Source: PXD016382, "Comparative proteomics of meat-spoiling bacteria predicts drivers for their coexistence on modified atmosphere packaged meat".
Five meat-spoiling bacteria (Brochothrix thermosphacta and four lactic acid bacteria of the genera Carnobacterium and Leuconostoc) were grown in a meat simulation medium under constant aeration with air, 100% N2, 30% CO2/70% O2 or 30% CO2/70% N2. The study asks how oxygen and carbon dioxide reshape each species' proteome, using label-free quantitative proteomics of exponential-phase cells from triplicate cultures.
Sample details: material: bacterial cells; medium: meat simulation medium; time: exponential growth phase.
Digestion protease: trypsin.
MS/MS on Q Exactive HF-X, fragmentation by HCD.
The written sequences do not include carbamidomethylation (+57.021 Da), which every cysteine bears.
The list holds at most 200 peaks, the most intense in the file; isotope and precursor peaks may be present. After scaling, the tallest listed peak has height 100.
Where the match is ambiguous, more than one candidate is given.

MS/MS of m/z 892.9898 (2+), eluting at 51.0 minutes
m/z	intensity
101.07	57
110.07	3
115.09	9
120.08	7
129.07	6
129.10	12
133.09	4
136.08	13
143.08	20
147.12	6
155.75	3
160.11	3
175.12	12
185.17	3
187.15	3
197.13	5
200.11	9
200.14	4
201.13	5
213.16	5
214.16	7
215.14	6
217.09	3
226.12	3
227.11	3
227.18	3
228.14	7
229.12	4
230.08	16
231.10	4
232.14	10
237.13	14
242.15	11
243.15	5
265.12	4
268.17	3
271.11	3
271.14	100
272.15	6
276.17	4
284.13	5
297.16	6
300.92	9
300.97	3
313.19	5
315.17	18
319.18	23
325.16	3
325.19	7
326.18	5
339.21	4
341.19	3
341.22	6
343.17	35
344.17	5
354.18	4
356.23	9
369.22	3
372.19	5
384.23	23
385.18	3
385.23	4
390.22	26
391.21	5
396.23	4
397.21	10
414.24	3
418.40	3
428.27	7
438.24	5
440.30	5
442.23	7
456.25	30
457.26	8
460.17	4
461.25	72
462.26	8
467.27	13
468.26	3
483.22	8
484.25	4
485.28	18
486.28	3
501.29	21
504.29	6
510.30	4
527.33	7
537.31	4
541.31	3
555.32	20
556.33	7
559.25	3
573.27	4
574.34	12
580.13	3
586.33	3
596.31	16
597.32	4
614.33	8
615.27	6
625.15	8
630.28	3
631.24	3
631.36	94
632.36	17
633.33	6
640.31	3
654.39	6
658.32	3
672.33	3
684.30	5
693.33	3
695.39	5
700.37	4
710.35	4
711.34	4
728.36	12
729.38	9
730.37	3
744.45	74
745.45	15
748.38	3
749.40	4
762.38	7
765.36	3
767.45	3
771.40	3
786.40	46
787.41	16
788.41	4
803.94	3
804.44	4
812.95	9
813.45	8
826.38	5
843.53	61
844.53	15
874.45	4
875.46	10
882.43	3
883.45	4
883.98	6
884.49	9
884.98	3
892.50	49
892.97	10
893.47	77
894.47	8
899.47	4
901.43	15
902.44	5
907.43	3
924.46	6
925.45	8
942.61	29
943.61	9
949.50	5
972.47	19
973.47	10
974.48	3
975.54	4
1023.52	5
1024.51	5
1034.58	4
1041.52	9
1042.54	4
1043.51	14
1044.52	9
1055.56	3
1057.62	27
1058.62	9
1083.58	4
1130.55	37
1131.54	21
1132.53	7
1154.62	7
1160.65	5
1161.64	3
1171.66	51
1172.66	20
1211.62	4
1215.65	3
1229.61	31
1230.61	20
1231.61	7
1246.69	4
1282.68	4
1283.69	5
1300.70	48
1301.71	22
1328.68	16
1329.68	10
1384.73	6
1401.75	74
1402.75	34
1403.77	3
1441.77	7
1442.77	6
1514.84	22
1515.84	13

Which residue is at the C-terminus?
Arginine, symbol R.

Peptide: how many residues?
18 residues.

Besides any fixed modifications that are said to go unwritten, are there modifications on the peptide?
No, none.

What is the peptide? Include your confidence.
AAQLTENDVVIGIAASGR 0.99

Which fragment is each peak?
Imm-Q 101.07; a2 115.09; b2 143.08; y1 175.12; VI-CO internal 185.17; LT-CO internal 187.15; LT-H2O internal 197.13; AQ internal 200.11; VI internal 213.16; QL-CO internal 214.16; LT internal 215.14; ND internal 230.08; TE internal 231.10; y2 232.14; QL internal 242.15; a3 243.15; b3 271.14; b3 M+1 272.15; AQL internal 313.19; y3 319.18; a4 356.23; b4 384.23; b4 M+1 385.23; y4 390.22; AQLT internal 414.24; TEND internal 460.17; y5 461.25; y5 M+1 462.26; b5-H2O 467.27; b5 485.28; b5 M+1 486.28; y6 574.34; y12²⁺ 586.33; b6-H2O 596.31; b6-H2O M+1 597.32; b6 614.33; y7 631.36; y7 M+1 632.36; b7-H2O 710.35; b7-NH3 711.34; y8 744.45; y8 M+1 745.45; y15-NH3²⁺ 749.40; y16-H2O²⁺ 812.95; y16-H2O²⁺ M+1 813.45; b8-NH3 826.38; y9 843.53; y9 M+1 844.53; b9-H2O 924.46; b9-NH3 925.45; b10-H2O 1023.52; y11 1057.62; y11 M+1 1058.62; b11 1154.62; y12 1171.66; y12 M+1 1172.66; y13-H2O 1282.68; y13-NH3 1283.69; y13 1300.70; y13 M+1 1301.71; y14-NH3 1384.73; y14 1401.75; y14 M+1 1402.75; y15 1514.84; y15 M+1 1515.84

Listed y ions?
y1, y2, y3, y4, y5, y6, y7, y8, y9, y11, y12, y13, y14 and y15.

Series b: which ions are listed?
b2, b3, b4, b5, b6 and b11.

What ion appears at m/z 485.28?
The peak at m/z 485.28 belongs to b5, i.e. the first 5 residues (AAQLT), charge 1+.

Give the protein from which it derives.
N-acetylmuramic acid 6-phosphate etherase (murQ, A0A1D2KD16, Brochothrix thermosphacta), residues 125 to 142.